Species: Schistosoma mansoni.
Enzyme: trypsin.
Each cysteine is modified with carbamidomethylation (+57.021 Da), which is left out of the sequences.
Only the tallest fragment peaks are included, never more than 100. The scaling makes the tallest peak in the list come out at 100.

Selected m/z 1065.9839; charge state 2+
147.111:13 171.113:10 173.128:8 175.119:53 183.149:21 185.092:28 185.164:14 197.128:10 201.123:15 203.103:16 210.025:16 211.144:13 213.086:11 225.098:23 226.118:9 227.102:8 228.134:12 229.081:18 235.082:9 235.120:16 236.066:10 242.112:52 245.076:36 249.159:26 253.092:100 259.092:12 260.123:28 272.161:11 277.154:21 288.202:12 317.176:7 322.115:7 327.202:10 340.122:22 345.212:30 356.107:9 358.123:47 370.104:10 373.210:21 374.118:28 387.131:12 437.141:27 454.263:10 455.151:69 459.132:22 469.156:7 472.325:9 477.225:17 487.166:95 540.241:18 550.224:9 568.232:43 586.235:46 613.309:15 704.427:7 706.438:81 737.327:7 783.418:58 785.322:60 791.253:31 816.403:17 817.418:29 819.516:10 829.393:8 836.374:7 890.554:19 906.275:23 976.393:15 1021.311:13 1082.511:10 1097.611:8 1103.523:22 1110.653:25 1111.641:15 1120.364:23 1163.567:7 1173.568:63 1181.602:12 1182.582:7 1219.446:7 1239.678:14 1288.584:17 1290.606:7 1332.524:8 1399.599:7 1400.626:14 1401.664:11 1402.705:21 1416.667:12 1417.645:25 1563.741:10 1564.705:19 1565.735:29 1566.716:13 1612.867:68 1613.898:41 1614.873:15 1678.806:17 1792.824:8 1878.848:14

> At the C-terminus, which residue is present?
Residue: arginine (R).

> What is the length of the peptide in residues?
Length: 18 residues.

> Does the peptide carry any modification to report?
No, none.

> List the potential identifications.
  DHSDLFQDAGFDAVYFQR | confident

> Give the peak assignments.
| m/z | ion |
|---|---|
| 175.119 | y1 |
| 225.098 | a2 |
| 235.082 | b2-H2O |
| 253.092 | b2 |
| 322.115 | b3-H2O |
| 340.122 | b3 |
| 437.141 | b4-H2O |
| 455.151 | b4 |
| 540.241 | a5 |
| 550.224 | b5-H2O |
| 568.232 | b5 |
| 613.309 | y4 |
| 783.418 | y6 |
| 1173.568 | y10 |
| 1288.584 | y11 |
| 1416.667 | y12 |
| 1563.741 | y13 |
| 1878.848 | y16 |

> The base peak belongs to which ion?
The peak at m/z 253.092 is b2: the first 2 residues (DH), charge 1+.

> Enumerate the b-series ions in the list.
b2, b3, b4 and b5.